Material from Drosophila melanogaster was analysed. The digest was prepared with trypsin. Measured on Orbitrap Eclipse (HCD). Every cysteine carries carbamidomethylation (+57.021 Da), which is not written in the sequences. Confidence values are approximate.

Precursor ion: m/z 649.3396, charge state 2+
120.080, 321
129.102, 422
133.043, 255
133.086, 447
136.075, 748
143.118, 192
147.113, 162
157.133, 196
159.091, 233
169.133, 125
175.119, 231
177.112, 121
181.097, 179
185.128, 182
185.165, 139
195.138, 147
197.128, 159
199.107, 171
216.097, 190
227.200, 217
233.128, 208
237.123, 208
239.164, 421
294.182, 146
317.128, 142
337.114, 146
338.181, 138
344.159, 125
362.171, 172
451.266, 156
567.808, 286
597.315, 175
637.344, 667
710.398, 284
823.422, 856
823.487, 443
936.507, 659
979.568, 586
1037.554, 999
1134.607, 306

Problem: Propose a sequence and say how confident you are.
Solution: YPTLWWLYR
ID confidence: firm, 99%
Other possibilities: none

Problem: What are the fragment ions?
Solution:
imm(Y) 136.08
imm(W) 159.09
y1 175.12
int(PT-H2O) 181.10
int(PT) 199.11
a2 233.13
y2 338.18
b3-H2O 344.16
b3 362.17
y3 451.27
y8^2 567.81
y4 637.34
y5 823.42
y6 936.51
y7 1037.55
y8 1134.61

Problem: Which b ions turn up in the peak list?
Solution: b3.

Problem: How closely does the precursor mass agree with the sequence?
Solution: The m/z calculates to 649.3400, so the error is -0.7 ppm.